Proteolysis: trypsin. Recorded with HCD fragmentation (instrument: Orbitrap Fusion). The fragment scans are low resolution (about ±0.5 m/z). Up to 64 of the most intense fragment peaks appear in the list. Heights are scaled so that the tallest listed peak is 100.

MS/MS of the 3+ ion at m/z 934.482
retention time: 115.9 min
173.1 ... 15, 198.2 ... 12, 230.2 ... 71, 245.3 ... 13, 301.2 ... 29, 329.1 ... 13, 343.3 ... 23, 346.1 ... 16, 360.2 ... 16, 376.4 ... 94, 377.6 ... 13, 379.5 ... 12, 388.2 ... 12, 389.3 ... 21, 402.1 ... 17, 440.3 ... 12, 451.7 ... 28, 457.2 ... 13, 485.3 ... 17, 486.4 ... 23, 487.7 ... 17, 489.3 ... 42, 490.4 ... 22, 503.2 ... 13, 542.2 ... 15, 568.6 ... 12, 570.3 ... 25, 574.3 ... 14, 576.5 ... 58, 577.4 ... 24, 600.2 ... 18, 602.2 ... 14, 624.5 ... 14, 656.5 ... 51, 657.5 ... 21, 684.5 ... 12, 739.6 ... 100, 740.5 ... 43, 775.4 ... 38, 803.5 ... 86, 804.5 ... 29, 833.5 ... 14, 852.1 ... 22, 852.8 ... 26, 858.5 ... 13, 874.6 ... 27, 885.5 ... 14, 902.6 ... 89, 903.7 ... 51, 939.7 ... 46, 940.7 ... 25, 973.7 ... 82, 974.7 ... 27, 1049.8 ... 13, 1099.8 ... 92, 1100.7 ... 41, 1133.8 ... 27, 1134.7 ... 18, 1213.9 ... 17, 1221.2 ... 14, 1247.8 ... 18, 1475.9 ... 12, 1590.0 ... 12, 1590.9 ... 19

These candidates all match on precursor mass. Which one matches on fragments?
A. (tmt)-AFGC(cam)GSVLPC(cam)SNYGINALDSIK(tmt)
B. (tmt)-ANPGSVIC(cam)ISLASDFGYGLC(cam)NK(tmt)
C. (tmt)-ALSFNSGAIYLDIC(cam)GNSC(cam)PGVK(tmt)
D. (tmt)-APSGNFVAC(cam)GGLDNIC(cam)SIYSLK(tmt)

The peptide is (tmt)-APSGNFVAC(cam)GGLDNIC(cam)SIYSLK(tmt) (D). Ion matches (b and y): 7 for A, 5 for B, 2 for C and 19 for D.

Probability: 0.99
Interpreted peaks: 376.4 [y1], 489.3 [y2], 245.3 [y2++], 576.5 [y3], 739.6 [y4], 939.7 [y6], 1099.8 [y7], 301.2 [b1], 485.3 [b3], 656.5 [b5], 803.5 [b6], 902.6 [b7], 973.7 [b8], 1133.8 [b9], 1247.8 [b11], 624.5 [b11++], 1475.9 [b13], 852.1 [b15++], 1213.9 [b21++], 885.5 [b7-NH3], 874.6 [a7], 577.4 [y3 isotope], 657.5 [b5 isotope], 740.5 [y4 isotope], 804.5 [b6 isotope], 903.7 [b7 isotope], 940.7 [y6 isotope], 974.7 [b8 isotope], 1100.7 [y7 isotope], 1134.7 [b9 isotope]